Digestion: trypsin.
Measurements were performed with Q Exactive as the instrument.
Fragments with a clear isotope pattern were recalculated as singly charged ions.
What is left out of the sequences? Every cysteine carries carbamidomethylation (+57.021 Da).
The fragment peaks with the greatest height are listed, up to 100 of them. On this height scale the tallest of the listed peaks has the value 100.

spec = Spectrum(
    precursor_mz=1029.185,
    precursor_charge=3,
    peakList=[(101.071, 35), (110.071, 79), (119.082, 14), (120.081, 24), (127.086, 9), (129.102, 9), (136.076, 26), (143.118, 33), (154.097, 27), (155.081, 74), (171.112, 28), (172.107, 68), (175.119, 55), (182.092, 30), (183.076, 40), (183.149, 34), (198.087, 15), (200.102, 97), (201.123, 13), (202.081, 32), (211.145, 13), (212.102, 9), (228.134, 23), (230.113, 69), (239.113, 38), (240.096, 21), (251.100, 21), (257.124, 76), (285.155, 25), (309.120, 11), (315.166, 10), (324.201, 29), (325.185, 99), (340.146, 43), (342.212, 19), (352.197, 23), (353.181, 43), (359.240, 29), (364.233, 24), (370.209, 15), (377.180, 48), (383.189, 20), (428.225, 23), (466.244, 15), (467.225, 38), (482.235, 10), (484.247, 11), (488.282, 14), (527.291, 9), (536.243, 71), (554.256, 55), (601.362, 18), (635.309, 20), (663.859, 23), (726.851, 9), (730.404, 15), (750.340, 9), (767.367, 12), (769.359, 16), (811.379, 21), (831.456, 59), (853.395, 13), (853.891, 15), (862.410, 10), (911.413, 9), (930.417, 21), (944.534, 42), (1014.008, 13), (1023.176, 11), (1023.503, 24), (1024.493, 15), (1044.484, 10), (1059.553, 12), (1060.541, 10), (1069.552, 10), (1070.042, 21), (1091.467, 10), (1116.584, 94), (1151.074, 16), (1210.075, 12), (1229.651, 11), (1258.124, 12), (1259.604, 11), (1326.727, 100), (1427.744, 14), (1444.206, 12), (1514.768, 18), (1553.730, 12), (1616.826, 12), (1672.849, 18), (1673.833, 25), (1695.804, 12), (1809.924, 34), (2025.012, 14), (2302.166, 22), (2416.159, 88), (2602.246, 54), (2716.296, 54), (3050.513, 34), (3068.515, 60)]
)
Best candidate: QAGLNSVDYINTHGTSTPIGDITELEAIR
Posterior probability: 99%
PTMs: none
Formula: C132H213N37O48
Calculated mass: 3084.5364 Da
Matched intensity: 64%
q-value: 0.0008
Identified fragments: 101.07 -> a1+ | 110.07 -> Imm-H | 136.08 -> Imm-Y | 143.12 -> internal GL-CO | 171.11 -> internal GL | 172.11 -> a2+ | 175.12 -> y1+ | 182.09 -> b2-H2O+ | 183.08 -> b2-NH3+ | 200.10 -> b2+ | 202.08 -> internal NS | 228.13 -> internal LN | 239.11 -> b3-H2O+ | 240.10 -> b3-NH3+ | 257.12 -> b3+ | 285.16 -> internal GLN | 315.17 -> internal LNS | 342.21 -> y3-NH3+ | 352.20 -> b4-H2O+ | 353.18 -> b4-NH3+ | 359.24 -> y3+ | 370.21 -> b4+ | 383.19 -> internal PIGD | 466.24 -> b5-H2O+ | 467.23 -> b5-NH3+ | 484.25 -> b5+ | 488.28 -> y4+ | 554.26 -> b6-NH3+ | 601.36 -> y5+ | 663.86 -> y12++ | 726.85 -> b14-H2O++ | 730.40 -> y6+ | 767.37 -> b8-H2O+ | 831.46 -> y7+ | 930.42 -> b9-H2O+ | 944.53 -> y8+ | 1014.01 -> b20++ | 1023.18 -> prec-H2O+++ | 1023.50 -> prec-NH3+++ | 1044.48 -> b10-NH3+ | 1059.55 -> y9+ | 1060.54 -> y20-H2O++ | 1069.55 -> y20++ | 1116.58 -> y10+ | 1151.07 -> y21++ | 1229.65 -> y11+ | 1258.12 -> y23++ | 1259.60 -> b12-NH3+ | 1326.73 -> y12+ | 1427.74 -> y13+ | 1514.77 -> y14+ | 1553.73 -> b15-H2O+ | 1672.85 -> y16+ | 1809.92 -> y17+ | 2025.01 -> y19+ | 2416.16 -> y22+ | 2602.25 -> y24+ | 2716.30 -> y25+